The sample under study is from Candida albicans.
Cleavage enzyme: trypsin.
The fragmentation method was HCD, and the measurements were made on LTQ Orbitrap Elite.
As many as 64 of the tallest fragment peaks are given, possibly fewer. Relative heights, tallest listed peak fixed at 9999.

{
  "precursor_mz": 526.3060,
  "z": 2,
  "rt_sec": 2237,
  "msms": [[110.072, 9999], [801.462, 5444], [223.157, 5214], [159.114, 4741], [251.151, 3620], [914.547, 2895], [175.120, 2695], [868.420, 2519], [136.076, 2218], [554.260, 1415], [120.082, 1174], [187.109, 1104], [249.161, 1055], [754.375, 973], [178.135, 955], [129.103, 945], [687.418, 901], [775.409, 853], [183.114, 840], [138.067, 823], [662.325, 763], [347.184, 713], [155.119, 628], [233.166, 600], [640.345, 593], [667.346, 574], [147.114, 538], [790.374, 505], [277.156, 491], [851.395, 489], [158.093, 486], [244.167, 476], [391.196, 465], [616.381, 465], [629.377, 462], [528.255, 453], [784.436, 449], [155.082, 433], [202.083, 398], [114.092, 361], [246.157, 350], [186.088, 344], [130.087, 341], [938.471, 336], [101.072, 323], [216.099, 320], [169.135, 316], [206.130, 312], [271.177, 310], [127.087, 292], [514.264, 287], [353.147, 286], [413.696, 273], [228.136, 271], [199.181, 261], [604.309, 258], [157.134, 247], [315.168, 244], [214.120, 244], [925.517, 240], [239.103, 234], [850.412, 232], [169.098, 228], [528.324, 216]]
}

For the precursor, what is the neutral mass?
Result 1050.597 Da; calc: (m/z − 1.00728) × 2.

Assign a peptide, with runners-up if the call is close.
HLNASQIIR (confident)

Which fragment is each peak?
175.120 y1 | 616.381 y5 | 687.418 y6 | 801.462 y7 | 914.547 y8 | 251.151 b2 | 158.093 y1-NH3 | 271.177 y2-NH3 | 784.436 y7-NH3 | 347.184 b3-H2O | 223.157 a2 | 186.088 int(NA) | 216.099 int(SQ) | 228.136 int(LN) | 101.072 immonium Q | 110.072 immonium H